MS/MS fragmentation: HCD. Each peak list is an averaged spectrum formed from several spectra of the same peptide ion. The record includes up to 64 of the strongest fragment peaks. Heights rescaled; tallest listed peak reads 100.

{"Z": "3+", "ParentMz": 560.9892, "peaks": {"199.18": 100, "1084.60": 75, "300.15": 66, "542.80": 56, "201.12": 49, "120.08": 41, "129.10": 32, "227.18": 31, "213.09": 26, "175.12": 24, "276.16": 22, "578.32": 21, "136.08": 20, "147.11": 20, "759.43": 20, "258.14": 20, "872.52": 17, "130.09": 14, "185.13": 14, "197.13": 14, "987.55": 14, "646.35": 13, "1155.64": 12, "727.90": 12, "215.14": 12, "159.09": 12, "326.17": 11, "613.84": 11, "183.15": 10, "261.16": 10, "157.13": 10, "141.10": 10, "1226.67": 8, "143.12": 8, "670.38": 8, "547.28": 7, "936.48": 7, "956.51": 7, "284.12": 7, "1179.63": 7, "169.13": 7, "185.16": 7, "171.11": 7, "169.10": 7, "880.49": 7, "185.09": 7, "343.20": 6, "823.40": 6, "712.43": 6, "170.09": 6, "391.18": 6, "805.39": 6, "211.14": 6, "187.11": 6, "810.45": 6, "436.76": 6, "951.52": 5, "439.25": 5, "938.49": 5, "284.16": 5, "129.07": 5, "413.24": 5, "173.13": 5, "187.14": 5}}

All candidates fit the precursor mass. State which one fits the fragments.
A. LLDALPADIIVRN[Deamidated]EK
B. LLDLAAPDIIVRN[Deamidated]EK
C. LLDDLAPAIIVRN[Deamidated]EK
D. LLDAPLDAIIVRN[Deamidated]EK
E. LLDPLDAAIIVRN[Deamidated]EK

Answer: B (LLDLAAPDIIVRN[Deamidated]EK).

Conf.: confident
Labelled peaks: 147.11 (y1), 276.16 (y2), 391.18 (y3), 547.28 (y4), 646.35 (y5), 759.43 (y6), 872.52 (y7), 436.76 (y7²⁺), 987.55 (y8), 1084.60 (y9), 542.80 (y9²⁺), 1155.64 (y10), 578.32 (y10²⁺), 1226.67 (y11), 613.84 (y11²⁺), 670.38 (y12²⁺), 727.90 (y13²⁺), 227.18 (b2), 129.10 (y1-H2O), 130.09 (y1-NH3), 258.14 (y2-H2O), 199.18 (a2), 141.10 (int AP-CO), 157.13 (int LA-CO), 169.10 (int AP), 185.09 (int PD-CO), 185.13 (int LA), 213.09 (int PD), 284.12 (int APD), 300.15 (int DLA), 326.17 (int PDI), 413.24 (int LDLA), 439.25 (int PDII)